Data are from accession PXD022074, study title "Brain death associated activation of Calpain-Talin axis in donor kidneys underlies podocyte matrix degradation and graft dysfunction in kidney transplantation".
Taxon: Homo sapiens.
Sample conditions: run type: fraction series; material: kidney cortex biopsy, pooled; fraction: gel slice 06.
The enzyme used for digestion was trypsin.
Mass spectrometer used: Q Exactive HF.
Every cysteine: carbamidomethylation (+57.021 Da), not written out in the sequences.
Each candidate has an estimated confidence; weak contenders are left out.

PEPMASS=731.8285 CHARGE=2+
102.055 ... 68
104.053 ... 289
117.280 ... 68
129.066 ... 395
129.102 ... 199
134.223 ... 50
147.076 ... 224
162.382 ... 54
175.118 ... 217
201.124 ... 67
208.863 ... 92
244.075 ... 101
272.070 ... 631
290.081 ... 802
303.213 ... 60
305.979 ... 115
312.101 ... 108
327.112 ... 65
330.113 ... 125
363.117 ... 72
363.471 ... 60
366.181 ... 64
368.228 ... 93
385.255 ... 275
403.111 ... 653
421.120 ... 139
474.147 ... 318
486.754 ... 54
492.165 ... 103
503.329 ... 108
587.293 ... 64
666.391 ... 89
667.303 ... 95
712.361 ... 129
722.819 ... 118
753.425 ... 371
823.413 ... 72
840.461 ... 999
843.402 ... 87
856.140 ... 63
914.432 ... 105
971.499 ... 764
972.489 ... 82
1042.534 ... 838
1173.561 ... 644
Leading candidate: ECMAMSSYSLRK - 99%
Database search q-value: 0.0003
Protein match: Aldehyde oxidase (AOX1, Q06278)
Residues: 979-990
Protein's organism: Homo sapiens
Measured neutral mass: 1461.642 Da
Order not fixed by the main ion series: S9-L10, R11-K12
Peak identities: 840.461 = y7 | 1042.534 = y9 | 290.081 = b2 | 971.499 = y8 | 403.111 = b3-H2O | 1173.561 = y10 | 272.070 = b2-H2O | 753.425 = y6 | 474.147 = b4-H2O | 104.053 = M immonium | 129.102 = y1-H2O | 421.120 = b3 | 722.819 = prec-H2O(2+) | 503.329 = y4 | 667.303 = y11(2+) | 666.391 = y5 | 363.117 = int. CMA | 102.055 = a1 | 201.124 = int. SL | 587.293 = y10(2+) | 303.213 = y2